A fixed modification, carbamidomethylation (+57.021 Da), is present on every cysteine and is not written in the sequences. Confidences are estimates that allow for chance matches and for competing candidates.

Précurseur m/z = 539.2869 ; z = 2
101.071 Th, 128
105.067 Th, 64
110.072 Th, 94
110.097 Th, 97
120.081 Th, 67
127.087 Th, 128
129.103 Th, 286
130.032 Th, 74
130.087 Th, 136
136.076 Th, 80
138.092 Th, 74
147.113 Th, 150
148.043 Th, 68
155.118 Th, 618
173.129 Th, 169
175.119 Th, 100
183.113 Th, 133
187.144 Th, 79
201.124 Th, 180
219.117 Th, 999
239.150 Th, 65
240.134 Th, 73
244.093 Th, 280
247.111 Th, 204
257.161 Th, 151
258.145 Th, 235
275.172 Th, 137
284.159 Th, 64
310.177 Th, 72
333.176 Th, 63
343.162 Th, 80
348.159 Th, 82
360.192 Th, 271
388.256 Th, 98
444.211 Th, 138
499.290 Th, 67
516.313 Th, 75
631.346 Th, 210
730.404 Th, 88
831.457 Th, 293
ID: M[+15.9949]VTVDQIQK, probability 99%
Modified residues: oxidation on M1
Monoisotopic mass: 1076.5536 Da
Cleavages seen: 7 of 8
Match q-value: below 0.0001
Ion assignments:
| m/z | ion |
|---|---|
| 147.113 | y1 |
| 275.172 | y2 |
| 388.256 | y3 |
| 516.313 | y4 |
| 631.346 | y5 |
| 730.404 | y6 |
| 831.457 | y7 |
| 247.111 | b2 |
| 348.159 | b3 |
| 129.103 | y1-H2O |
| 130.087 | y1-NH3 |
| 257.161 | y2-H2O |
| 258.145 | y2-NH3 |
| 499.290 | y4-NH3 |
| 183.113 | b2-CH4SO |
| 284.159 | b3-CH4SO |
| 219.117 | a2 |
| 173.129 | int(VT-CO) |
| 201.124 | int(VT) |
| 244.093 | int(DQ) |
| 343.162 | int(VDQ) |
| 444.211 | int(TVDQ) |
| 101.071 | immonium Q |

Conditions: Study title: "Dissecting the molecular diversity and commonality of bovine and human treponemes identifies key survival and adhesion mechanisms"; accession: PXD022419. Conditions of this sample: material: cell pellet. Digest: trypsin. Which instrument? Q Exactive.